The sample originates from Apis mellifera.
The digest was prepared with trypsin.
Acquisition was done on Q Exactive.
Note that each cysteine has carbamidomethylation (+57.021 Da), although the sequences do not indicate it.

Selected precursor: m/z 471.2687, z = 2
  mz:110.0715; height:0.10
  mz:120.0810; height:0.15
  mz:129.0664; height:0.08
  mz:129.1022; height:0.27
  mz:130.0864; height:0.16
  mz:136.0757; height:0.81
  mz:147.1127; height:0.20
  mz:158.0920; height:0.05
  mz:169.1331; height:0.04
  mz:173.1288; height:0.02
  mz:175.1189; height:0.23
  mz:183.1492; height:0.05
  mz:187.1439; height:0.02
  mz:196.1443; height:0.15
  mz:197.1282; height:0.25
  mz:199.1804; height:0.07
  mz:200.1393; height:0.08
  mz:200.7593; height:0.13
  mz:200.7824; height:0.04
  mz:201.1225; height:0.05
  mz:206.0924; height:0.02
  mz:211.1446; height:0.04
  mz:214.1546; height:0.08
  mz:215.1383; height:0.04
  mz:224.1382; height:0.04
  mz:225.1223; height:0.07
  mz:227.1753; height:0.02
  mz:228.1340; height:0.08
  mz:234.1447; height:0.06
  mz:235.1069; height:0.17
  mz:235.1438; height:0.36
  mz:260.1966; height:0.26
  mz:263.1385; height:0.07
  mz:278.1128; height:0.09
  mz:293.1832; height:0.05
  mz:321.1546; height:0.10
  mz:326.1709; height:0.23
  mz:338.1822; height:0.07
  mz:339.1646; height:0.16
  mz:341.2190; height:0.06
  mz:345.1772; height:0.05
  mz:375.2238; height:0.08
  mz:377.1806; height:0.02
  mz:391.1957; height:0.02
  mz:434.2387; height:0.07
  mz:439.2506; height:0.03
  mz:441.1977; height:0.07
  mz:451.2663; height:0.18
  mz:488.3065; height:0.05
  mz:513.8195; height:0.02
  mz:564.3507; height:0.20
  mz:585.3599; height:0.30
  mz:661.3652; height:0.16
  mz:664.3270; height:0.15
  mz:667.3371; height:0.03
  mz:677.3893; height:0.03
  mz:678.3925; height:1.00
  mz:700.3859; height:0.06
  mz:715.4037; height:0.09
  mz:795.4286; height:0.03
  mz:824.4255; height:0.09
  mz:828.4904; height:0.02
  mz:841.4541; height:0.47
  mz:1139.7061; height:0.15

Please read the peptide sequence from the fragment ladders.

A precursor at m/z 471.2687 with charge 2+ means a neutral mass of 940.523 Da.

y series (read from the C-terminus; start 19.018, water plus a proton):
y1 147.1127: +128.0949 = K
y2 260.1966: +113.0839 = L/I
y3 375.2238: +115.0272 = D
y4 488.3065: +113.0827 = L/I
y5 585.3599: +97.0534 = P
y6 700.3859: +115.0260 = D
Final y -> MH+: 241.14 = maybe L/I + Q; order not shown

These steps get as far as (241.14 Da)DPLDLK, leaving the gaps open. Read L as L or I.

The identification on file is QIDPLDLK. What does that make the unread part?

241.14 = QI (calculated 241.143)
Total: 940.523 Da calculated, 940.523 Da from the precursor.

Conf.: 99%
Fragment assignments:
585.36: y5
129.10: y1-H2O
260.20: y2
326.17: internal IDP
147.11: y1
339.16: b3-H2O
130.09: y1-NH3
664.33: b6-H2O
214.15: a2
375.22: y3
441.20: internal DPLD
225.12: b2-NH3
700.39: y6
293.18: y5(2+)
488.31: y4
224.14: b2-H2O
795.43: b7
Likely co-fragmented peptide: VYNLLYR (2+), giving y1 175.12, b2 263.14, y2 338.18, b3 377.18, y3 451.27, y4 564.35, y5 678.39, y6 841.45